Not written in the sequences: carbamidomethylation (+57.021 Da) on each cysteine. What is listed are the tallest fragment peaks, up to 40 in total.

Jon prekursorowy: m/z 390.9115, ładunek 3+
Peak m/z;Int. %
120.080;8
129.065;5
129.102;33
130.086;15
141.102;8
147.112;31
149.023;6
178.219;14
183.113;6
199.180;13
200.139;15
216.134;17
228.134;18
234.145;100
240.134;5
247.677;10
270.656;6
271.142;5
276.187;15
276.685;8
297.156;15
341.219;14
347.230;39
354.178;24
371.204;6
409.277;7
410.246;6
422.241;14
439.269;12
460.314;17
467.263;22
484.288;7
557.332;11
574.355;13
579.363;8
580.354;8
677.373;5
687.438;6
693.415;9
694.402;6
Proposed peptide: QK[+114.0429]LLNLISK [very high, 99%]
Chemical formula: C52H95N15O15
Theoretical neutral mass: 1169.7132 Da
From protein: Phorbol-12-myristate-13-acetate-induced protein 1 (PMAIP1, Q13794)
Residues: 40-48
Species: Homo sapiens
Precursor neutral mass: 1169.713 Da
Peak annotations: 129.102 y1-H2O; 130.086 y1-NH3; 147.112 y1; 200.139 LN-CO internal; 216.134 y2-H2O; 228.134 LN internal; 234.145 y2; 341.219 LLN internal; 347.230 y3; 354.178 b2-NH3; 371.204 b2; 460.314 y4; 467.263 b3-NH3; 484.288 b3; 557.332 y5-NH3; 574.355 y5; 579.363 b4-H2O; 687.438 y6

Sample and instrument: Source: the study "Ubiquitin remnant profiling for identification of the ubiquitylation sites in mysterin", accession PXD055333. The sample derives from Homo sapiens. Sample conditions: strain: HEK293T; material: cells; genotype: mysterin RING finger and ATPase mutant (H4014N/K2426A/K2775A) overexpression; extract: K-ε-GG ubiquitin remnant peptide enrichment. Digestion of the proteins employed trypsin. Peptides were fragmented with HCD and the spectra were recorded on Orbitrap Fusion Lumos.